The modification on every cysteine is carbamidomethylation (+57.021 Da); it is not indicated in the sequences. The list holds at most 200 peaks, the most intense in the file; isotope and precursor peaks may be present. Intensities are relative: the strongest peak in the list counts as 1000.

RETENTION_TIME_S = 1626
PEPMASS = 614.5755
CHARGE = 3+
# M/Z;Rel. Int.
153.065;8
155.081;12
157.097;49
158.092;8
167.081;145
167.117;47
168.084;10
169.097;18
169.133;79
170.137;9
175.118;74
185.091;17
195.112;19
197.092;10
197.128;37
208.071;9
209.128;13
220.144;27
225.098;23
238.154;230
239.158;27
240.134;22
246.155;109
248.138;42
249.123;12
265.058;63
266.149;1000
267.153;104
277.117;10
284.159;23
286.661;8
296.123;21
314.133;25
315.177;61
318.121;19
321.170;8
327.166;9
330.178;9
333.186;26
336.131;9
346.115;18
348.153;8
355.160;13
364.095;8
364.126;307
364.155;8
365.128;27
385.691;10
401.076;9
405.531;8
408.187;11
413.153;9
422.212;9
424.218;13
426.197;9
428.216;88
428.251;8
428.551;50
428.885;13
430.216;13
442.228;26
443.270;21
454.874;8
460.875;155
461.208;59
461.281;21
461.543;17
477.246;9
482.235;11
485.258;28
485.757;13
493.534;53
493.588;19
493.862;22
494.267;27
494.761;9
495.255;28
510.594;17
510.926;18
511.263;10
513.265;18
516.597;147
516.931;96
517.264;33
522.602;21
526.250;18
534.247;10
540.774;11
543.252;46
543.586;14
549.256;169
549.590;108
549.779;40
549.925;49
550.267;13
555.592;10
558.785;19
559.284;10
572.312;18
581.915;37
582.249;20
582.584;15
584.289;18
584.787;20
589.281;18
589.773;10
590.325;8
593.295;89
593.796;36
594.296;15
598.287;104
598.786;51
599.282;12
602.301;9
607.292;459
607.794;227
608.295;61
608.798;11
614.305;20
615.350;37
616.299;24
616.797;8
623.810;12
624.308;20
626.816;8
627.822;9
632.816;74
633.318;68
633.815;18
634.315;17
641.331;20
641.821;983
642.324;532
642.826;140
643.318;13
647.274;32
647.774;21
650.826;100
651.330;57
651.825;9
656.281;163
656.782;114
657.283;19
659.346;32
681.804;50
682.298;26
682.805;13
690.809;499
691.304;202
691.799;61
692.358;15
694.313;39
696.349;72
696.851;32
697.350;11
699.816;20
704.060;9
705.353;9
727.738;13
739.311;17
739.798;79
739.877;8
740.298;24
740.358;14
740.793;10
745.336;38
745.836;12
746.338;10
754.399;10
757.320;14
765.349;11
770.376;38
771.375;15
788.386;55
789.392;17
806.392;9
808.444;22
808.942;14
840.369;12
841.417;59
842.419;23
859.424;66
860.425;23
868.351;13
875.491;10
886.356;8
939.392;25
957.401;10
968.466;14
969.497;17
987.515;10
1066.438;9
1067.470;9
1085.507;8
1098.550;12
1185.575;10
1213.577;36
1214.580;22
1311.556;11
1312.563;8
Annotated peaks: y1+ +R = 175.118, y2+ +A = 246.155, y3+ +S = 333.186, y4+ +K = 461.281, y5+ +E = 590.325, y6+ +S(ph) = 757.320, y7+ +E = 886.356, y8+ +A = 957.401, y9++ +K = 543.252, y12++ +PS(ph)E = 739.798, y12+++ = 493.534, b2+ +S(ph)P = 265.058, b3+ +V = 364.126, y1-NH3+ = 158.092, y3-H2O+ = 315.177, y4-H2O+ = 443.270, y5-H2O+ = 572.312, y5-H2O++ = 286.661, y6-H3PO4+ = 659.346, y6-H2O+ = 739.311, y6-H3PO4++ = 330.178, y7-H3PO4+ = 788.386, y7-H2O+ = 868.351, y8-H3PO4+ = 859.424, y8-H2O+ = 939.392, y8-H3PO4++ = 430.216, y9-H3PO4+ = 987.515, y9-H3PO4++ = 494.267, y9-H2O++ = 534.247, y10-H3PO4++ = 558.785, y12-H3PO4++ = 690.809, b2-H3PO4+ = 167.081, b3-H3PO4+ = 266.149, b3-H2O+ = 346.115, a3+ = 336.131, precursor-H3PO4+++ = 581.915, b2-H3PO4+ 13C = 168.084, b3-H3PO4+ 13C = 267.153, b3+ 13C = 365.128, y10-H3PO4++ 13C = 559.284, precursor-H3PO4+++ 13C = 582.249, precursor-H3PO4+++ 13C2 = 582.584, y12-H3PO4++ 13C = 691.304, y12++ 13C = 740.298, y12++ 13C2 = 740.793, y7-H3PO4+ 13C = 789.392, y8-H3PO4+ 13C = 860.425
ID: S(ph)PVPS(ph)EKAES(ph)EKSAR (75%); or S(ph)PVPS(ph)EKAESEKS(ph)AR (20%)
Same sequence; the site is what is uncertain.
Source protein: Neurofilament protein (NF220, Q25388)
Precursor neutral mass: 1840.705 Da

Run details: The study covers Homo sapiens and Doryteuthis pealeii. The study examines how extensive ADAR-mediated RNA editing (protein recoding) in the squid Doryteuthis pealeii reshapes the proteome, covering protein abundance, stability, subcellular localization, post-translational modifications and enzyme activity. It uses multi-protease abundance proteomics, phosphoproteomics and solvent-shift assays, with follow-up functional work on edited variants of the E3 ligase MARCHF5. The peptides result from digestion with trypsin. Fragmentation by HCD; spectra measured on Orbitrap Exploris 480.